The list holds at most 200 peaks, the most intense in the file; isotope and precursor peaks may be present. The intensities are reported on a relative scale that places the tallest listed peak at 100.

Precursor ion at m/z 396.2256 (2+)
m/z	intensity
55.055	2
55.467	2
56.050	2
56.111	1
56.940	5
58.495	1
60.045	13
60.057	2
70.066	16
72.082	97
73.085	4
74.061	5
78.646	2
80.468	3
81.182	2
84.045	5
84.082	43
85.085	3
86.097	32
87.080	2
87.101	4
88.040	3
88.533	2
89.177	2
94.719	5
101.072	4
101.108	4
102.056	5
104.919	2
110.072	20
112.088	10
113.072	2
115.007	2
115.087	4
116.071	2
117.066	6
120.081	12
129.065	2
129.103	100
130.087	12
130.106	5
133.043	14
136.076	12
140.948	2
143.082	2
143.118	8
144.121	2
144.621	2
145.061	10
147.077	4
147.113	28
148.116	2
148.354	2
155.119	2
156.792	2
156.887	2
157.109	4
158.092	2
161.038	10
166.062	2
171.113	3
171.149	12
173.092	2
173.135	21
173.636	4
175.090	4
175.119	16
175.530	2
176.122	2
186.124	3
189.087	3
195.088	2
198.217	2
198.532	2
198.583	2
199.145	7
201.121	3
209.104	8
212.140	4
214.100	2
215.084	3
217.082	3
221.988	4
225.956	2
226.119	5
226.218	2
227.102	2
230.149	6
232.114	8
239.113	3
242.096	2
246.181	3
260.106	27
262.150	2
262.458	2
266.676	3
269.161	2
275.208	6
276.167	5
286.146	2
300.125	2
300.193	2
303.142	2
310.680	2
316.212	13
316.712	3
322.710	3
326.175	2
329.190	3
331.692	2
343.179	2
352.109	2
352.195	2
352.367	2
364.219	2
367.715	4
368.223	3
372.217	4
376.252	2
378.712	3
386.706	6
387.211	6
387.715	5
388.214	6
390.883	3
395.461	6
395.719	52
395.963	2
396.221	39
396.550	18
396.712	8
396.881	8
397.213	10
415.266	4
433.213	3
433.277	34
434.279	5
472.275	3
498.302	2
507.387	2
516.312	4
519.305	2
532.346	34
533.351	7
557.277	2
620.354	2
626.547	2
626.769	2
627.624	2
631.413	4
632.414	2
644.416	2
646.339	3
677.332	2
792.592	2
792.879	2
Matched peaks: y1 +K = 147.113 | y2 +K = 275.208 | y3 +T = 376.252 | y4 +G = 433.277 | y5 +V = 532.346 | y5²⁺ = 266.676 | y6 +V = 631.413 | y6²⁺ = 316.212 | y7²⁺ +C = 367.715 | b2 +GC = 161.038 | b3 +V = 260.106 | y1-H2O = 129.103 | y1-NH3 = 130.087 | y4-H2O = 415.266 | b3-H2O = 242.096 | a2 = 133.043 | a3 = 232.114 | imm(V) = 72.082 | imm(T) = 74.061 | imm(K-NH3) = 84.082 | imm(K) = 101.108 | imm(V) 13C = 73.085 | imm(K-NH3) 13C = 85.085 | y1-H2O 13C = 130.106 | y1 13C = 148.116 | y6²⁺ 13C = 316.712 | y4 13C = 434.279 | y5 13C = 533.351 | y6 13C = 632.414
Call: GCVVGTKK
ID confidence: almost certain, 99%
Could also be: none
Modifications: none
Calculated monoisotopic mass: 790.4371 Da
Precursor mass error: -0.6 ppm
Matched intensity: 44%
Bonds covered: 7 of 7

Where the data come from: This sample is of Homo sapiens origin. Recorded for this sample: strain: HEK293; material: cell lysate; extract: GFP-Trap affinity pull-down. Proteins were subjected to digestion with trypsin. The mass spectrometer used was Q Exactive HF-X, with HCD as the fragmentation method.